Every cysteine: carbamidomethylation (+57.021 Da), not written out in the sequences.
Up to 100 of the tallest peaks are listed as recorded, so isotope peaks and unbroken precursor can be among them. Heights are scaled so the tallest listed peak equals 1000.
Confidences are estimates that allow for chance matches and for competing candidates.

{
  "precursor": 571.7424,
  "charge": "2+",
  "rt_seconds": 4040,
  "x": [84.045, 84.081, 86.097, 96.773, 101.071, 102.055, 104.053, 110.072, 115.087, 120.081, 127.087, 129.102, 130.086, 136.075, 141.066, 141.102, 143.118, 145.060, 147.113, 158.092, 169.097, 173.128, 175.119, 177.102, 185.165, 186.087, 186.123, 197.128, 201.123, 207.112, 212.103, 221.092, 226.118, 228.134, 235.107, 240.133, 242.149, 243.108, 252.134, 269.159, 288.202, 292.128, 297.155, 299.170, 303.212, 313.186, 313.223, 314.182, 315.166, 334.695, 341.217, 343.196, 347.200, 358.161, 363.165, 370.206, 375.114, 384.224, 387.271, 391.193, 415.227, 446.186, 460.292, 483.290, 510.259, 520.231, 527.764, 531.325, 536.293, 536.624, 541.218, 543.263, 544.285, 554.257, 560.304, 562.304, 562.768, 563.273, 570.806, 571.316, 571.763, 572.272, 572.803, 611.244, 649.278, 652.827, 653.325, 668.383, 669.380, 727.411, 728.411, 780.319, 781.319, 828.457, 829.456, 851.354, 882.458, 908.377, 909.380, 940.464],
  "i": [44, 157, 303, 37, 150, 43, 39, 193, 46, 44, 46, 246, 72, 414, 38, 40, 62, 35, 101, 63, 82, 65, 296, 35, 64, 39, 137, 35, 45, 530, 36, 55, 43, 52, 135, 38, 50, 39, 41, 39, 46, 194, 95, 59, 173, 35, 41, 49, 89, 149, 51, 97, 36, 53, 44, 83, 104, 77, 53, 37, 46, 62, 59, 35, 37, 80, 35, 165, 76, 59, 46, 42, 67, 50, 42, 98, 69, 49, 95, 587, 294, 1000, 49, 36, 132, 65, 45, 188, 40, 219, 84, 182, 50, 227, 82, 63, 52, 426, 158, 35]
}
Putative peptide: AYGAMEESER (0.99)
Mods: none
Elemental formula: C46H71N13O19S
Theoretical neutral mass: 1141.4710 Da
Precursor mass error: -0.6 ppm
Share of listed intensity explained: 27%
Observed mass: 1141.470 Da
Identified fragments: 84.045 is imm E-H2O, 102.055 is imm E, 104.053 is imm M, 136.075 is imm Y, 158.092 is y1-NH3, 175.119 is y1, 207.112 is a2, 235.107 is b2, 292.128 is b3, 363.165 is b4, 391.193 is y3, 520.231 is y4, 649.278 is y5, 780.319 is y6, 781.319 is y6 iso1, 851.354 is y7, 908.377 is y8, 909.380 is y8 iso1

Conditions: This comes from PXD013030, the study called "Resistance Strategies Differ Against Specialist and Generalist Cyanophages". Sample conditions: organism: Synechococcus; treatment: cyanophage infection. The sample was digested using trypsin. Precursors were fragmented using HCD; instrument: Q Exactive.